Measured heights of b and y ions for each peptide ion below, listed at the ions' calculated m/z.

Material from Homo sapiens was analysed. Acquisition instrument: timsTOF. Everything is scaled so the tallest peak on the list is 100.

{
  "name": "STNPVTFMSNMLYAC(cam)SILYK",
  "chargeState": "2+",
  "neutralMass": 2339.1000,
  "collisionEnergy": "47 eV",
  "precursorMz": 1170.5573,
  "peak_list": [[1017.507, 100.0, "y8"], [1375.675, 91.8, "y11"], [878.408, 89.6, "b8"], [423.260, 80.2, "y3"], [499.251, 72.1, "b5"], [965.440, 68.6, "b9"], [1130.591, 61.6, "y9"], [783.407, 58.2, "y6"], [1593.747, 47.7, "y13"], [1210.523, 34.9, "b11"], [854.444, 33.7, "y7"], [600.299, 32.6, "b6"], [747.367, 32.6, "b7"]]
}

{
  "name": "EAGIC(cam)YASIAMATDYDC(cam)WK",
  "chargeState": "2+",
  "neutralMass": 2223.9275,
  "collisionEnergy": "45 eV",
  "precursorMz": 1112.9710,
  "peak_list": [[886.340, 100.0, "y6"], [1189.465, 92.6, "y9"], [694.286, 64.7, "b6"], [371.193, 63.2, "b4"], [258.108, 58.1, "b3"], [1036.477, 53.7, "b10"], [1238.554, 53.7, "b12"], [965.440, 52.2, "b9"], [765.324, 50.7, "b7"], [987.388, 47.8, "y7"], [493.223, 44.8, "y3"], [852.356, 42.7, "b8"], [1531.656, 39.0, "y13"], [1373.586, 36.8, "y11"], [531.223, 32.3, "b5"], [1454.629, 32.3, "b14"], [1460.618, 32.3, "y12"], [771.313, 31.6, "y5"], [1260.502, 30.9, "y10"], [1694.719, 27.2, "y14"], [1058.425, 26.5, "y8"], [1167.517, 25.0, "b11"], [608.250, 22.8, "y4"]]
}

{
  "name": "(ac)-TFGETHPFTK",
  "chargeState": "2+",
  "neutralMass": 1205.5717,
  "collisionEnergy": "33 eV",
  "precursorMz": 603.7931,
  "peak_list": [[916.452, 100.0, "y8"], [395.229, 44.8, "y3"], [1060.473, 30.4, "b9"], [477.198, 29.6, "b4"], [859.431, 29.1, "y7"], [248.160, 23.4, "y2"], [348.155, 22.8, "b3"], [291.134, 22.0, "b2"], [578.246, 20.7, "b5"], [629.341, 15.2, "y5"], [492.282, 13.6, "y4"], [715.305, 13.3, "b6"], [1063.521, 13.0, "y9"], [812.357, 12.2, "b7"], [730.388, 9.0, "y6"]]
}

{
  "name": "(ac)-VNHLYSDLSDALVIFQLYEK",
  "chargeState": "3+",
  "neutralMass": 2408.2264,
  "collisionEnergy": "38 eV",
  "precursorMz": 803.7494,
  "peak_list": [[629.291, 100.0, "b11(2+)"], [984.479, 80.2, "b8"], [940.514, 73.2, "y7"], [492.743, 70.4, "b8(2+)"], [669.336, 62.2, "b5"], [1039.582, 53.5, "y8"], [1152.666, 53.5, "y9"], [827.430, 47.1, "y6"], [1186.537, 43.6, "b10"], [520.295, 42.4, "y8(2+)"], [685.833, 41.9, "b12(2+)"], [735.367, 40.7, "b13(2+)"], [871.394, 39.5, "b7"], [536.259, 39.0, "b9(2+)"], [680.361, 39.0, "y5"], [439.219, 37.2, "y3"], [1071.510, 37.2, "b9"], [1257.575, 34.9, "b11"], [1469.727, 34.9, "b13"], [593.772, 34.3, "b10(2+)"], [506.272, 33.7, "b4"], [1077.560, 33.7, "y18(2+)"], [552.303, 30.2, "y4"], [827.440, 29.1, "y14(2+)"], [1370.659, 15.7, "b12"]]
}

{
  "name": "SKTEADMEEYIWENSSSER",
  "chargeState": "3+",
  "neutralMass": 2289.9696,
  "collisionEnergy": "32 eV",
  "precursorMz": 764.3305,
  "peak_list": [[497.715, 100.0, "y8(2+)"], [446.225, 90.3, "b4"], [649.284, 81.1, "b11(2+)"], [635.789, 77.0, "y10(2+)"], [404.675, 56.7, "y7(2+)"], [511.211, 55.8, "b9(2+)"], [565.258, 52.5, "y5"], [742.324, 51.2, "b12(2+)"], [1297.562, 49.8, "b11"], [994.415, 48.4, "b17(2+)"], [391.194, 42.4, "y3"], [808.343, 41.5, "y7"], [478.226, 30.9, "y4"], [679.301, 30.9, "y6"], [994.422, 27.7, "y8"], [517.262, 26.7, "b5"], [907.383, 25.8, "b15(2+)"], [763.329, 24.0, "b7"], [892.372, 24.0, "b8"], [1021.414, 24.0, "b9"], [1184.478, 24.0, "b10"], [1270.570, 23.0, "y10"], [592.742, 16.1, "b10(2+)"], [632.289, 14.3, "b6"]]
}

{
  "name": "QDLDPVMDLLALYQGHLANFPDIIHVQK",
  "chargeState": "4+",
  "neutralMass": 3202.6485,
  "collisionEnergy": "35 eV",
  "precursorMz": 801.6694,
  "peak_list": [[858.963, 100.0, "y15(2+)"], [475.277, 76.7, "y8(2+)"], [997.036, 65.3, "y17(2+)"], [1032.555, 62.9, "y18(2+)"], [472.204, 61.9, "b4"], [548.811, 46.5, "y9(2+)"], [357.177, 46.0, "b3"], [914.392, 41.6, "b8"], [1089.097, 39.1, "y19(2+)"], [569.257, 38.6, "b5"], [374.240, 38.1, "y3"], [794.933, 36.1, "y14(2+)"], [852.494, 33.7, "y7"], [668.325, 33.2, "b6"], [940.494, 33.2, "y16(2+)"], [949.547, 30.2, "y8"], [1140.561, 28.7, "b10"], [737.467, 26.2, "y6"], [766.423, 26.2, "y13(2+)"], [1027.476, 24.3, "b9"], [1268.673, 24.3, "y22(2+)"], [1145.639, 23.8, "y20(2+)"], [997.506, 22.8, "b18(2+)"], [1203.152, 22.8, "y21(2+)"], [1394.779, 18.8, "y12"], [799.365, 16.8, "b7"], [1211.598, 15.3, "b11"]]
}

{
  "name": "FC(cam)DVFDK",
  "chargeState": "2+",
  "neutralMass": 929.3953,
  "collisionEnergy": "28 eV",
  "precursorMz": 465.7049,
  "peak_list": [[623.304, 100.0, "y5"], [783.334, 54.1, "y6"], [409.208, 40.2, "y3"], [308.106, 25.3, "b2"], [262.140, 24.1, "y2"], [522.202, 24.1, "b4"], [423.133, 21.3, "b3"], [508.277, 19.6, "y4"]]
}

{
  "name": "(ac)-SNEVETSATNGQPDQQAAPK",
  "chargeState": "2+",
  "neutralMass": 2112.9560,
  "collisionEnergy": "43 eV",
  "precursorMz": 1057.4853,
  "peak_list": [[472.204, 100.0, "b4"], [854.437, 87.9, "y8"], [373.135, 45.4, "b3"], [1642.767, 44.0, "y16"], [244.166, 41.7, "y2"], [789.326, 41.7, "b7"], [1254.607, 39.8, "y12"], [1325.644, 39.8, "y13"], [702.294, 37.5, "b6"], [961.411, 33.3, "b9"], [1153.560, 32.4, "y11"], [642.357, 31.9, "y6"], [244.093, 30.1, "b2"], [1132.475, 27.8, "b11"], [1412.676, 27.3, "y14"], [860.363, 23.1, "b8"], [315.203, 22.2, "y3"], [601.246, 21.8, "b5"], [1260.534, 21.8, "b12"], [386.240, 21.3, "y4"], [1039.517, 20.4, "y10"], [1075.454, 20.4, "b10"], [982.495, 18.1, "y9"]]
}

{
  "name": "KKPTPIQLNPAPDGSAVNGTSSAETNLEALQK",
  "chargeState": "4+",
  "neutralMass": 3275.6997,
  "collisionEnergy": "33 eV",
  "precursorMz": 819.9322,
  "peak_list": [[594.859, 100.0, "b11(2+)"], [588.335, 86.8, "y5"], [772.925, 72.3, "b15(2+)"], [645.830, 68.2, "y12(2+)"], [1045.552, 62.7, "y9"], [1445.233, 58.2, "b29(2+)"], [857.978, 54.5, "b17(2+)"], [510.814, 54.1, "b9(2+)"], [1045.006, 54.1, "y21(2+)"], [558.798, 51.4, "y10(2+)"], [523.280, 43.2, "y9(2+)"], [1081.066, 43.2, "b22(2+)"], [602.314, 40.5, "y11(2+)"], [459.293, 38.2, "y4"], [808.444, 38.2, "b16(2+)"], [943.510, 37.7, "b19(2+)"], [275.171, 37.3, "y2"], [914.999, 35.4, "b18(2+)"], [1181.106, 35.4, "b24(2+)"], [1116.589, 32.7, "y10"], [1116.585, 31.8, "b23(2+)"], [994.034, 31.4, "b20(2+)"], [701.419, 30.4, "y6"], [1290.654, 30.4, "y12"], [1037.550, 29.5, "b21(2+)"], [815.462, 28.2, "y7"], [916.510, 28.2, "y8"], [1188.710, 26.4, "b11"], [458.759, 25.5, "y8(2+)"], [1203.622, 24.5, "y11"], [1080.524, 20.0, "y22(2+)"], [1288.651, 19.5, "b26(2+)"], [388.255, 19.1, "y3"], [793.493, 19.1, "b7"], [1129.051, 18.2, "y23(2+)"], [1020.620, 17.7, "b9"]]
}

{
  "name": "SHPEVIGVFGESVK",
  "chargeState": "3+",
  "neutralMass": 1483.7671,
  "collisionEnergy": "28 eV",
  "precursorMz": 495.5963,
  "peak_list": [[550.262, 100.0, "b5"], [519.277, 86.1, "y5"], [720.367, 76.3, "b7"], [666.346, 75.1, "y6"], [360.687, 72.7, "b7(2+)"], [462.256, 54.7, "y4"], [333.676, 45.3, "y6(2+)"], [819.436, 45.3, "b8"], [822.436, 45.3, "y8"], [663.346, 44.5, "b6"], [765.414, 38.0, "y7"], [451.194, 34.7, "b4"], [935.520, 31.4, "y9"], [1163.631, 25.7, "y11"], [246.181, 23.7, "y2"], [468.263, 21.6, "y9(2+)"], [333.213, 18.0, "y3"], [1152.568, 18.0, "b11"]]
}

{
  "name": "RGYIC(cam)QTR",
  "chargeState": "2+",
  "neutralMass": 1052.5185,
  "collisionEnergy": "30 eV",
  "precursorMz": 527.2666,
  "peak_list": [[778.366, 100.0, "b6"], [897.425, 72.9, "y7"], [879.414, 45.3, "b7"], [377.193, 34.5, "b3"], [650.308, 32.8, "b5"], [840.403, 22.8, "y6"], [677.340, 20.7, "y5"], [564.256, 16.4, "y4"], [490.277, 15.5, "b4"], [404.225, 14.2, "y3"]]
}